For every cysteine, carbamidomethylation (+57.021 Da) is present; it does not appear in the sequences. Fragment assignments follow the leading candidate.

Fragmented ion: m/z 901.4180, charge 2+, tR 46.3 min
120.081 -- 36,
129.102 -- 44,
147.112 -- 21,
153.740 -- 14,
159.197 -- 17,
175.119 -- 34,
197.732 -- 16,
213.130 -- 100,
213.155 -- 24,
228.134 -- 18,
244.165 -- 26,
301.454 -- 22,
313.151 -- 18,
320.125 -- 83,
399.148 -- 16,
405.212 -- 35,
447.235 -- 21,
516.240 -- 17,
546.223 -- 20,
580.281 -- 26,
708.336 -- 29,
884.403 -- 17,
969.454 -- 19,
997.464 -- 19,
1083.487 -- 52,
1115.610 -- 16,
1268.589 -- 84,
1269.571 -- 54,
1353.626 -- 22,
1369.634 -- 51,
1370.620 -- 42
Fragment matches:
175.119  y1
580.281  y4
708.336  y5
969.454  y7
1083.487  y8
1268.589  y10
1369.634  y11
320.125  b3
516.240  b5-H2O
120.081  immonium F
Proposed peptides: {"FGDLTGQNNFQNQYR": "99%"}
PTMs: none
Elemental formula: C78H112N24O26
Theoretical neutral mass: 1800.8180 Da
Matched intensity: 43%
Bonds covered: 8 of 14
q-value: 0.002
Organism: Danio rerio
Measured neutral mass: 1800.821 Da
Order not shown by the fragments: F1-D3, G6-Q7, N9-F10, N12-Y14

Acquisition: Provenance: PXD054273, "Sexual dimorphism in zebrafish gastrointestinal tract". The specimen is from Danio rerio. Conditions of this sample: material: gastrointestinal tract. The digest was prepared with trypsin. Acquisition: HCD on Q Exactive HF.